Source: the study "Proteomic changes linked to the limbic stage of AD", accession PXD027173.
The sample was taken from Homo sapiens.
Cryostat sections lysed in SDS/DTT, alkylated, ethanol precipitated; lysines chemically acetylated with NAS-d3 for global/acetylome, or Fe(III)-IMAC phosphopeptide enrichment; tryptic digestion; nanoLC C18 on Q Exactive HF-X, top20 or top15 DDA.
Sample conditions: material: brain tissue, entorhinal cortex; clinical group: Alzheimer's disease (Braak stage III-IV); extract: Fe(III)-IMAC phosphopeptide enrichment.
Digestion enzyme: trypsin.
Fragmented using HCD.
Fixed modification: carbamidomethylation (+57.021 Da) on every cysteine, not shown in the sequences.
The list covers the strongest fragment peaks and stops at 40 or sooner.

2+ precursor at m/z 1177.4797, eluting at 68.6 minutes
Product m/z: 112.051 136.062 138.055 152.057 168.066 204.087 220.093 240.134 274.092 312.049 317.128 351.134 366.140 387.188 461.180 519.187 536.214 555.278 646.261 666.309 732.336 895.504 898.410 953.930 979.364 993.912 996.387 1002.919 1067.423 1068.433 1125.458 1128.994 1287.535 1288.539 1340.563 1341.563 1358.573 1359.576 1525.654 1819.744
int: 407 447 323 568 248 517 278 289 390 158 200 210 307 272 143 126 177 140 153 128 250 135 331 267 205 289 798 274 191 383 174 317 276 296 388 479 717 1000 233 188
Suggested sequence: EKEPAEGNESSEAPS[Phospho]PVNAMNS, very likely, 90%
Formula: C91H145N26O43PS | Monoisotopic mass: 2352.9417 Da | Protein's organism: Homo sapiens | Peptide ends: one end was not made by the enzyme | Residues the ladder does not order: E1-E3, P4-A5, E6-E12, P14-S15, P16-V17, N18-A19, N21-S22
Marked peaks:
y2	220.093
b2-H2O	240.134
int(NAM)	317.128
y3	351.134
b3	387.188
int(PS[Phospho]PV)	461.180
y5-NH3	519.187
y5	536.214
b5	555.278
int(PS[Phospho]PVNA)	646.261
b6-H2O	666.309
y7	732.336
y9-H3PO4	898.410
y9-NH3	979.364
b19-NH3++	993.912
y9	996.387
y10	1067.423
b12	1287.535
b12 iso1	1288.539
b13-H2O	1340.563
b13-H2O iso1	1341.563
b13	1358.573
b13 iso1	1359.576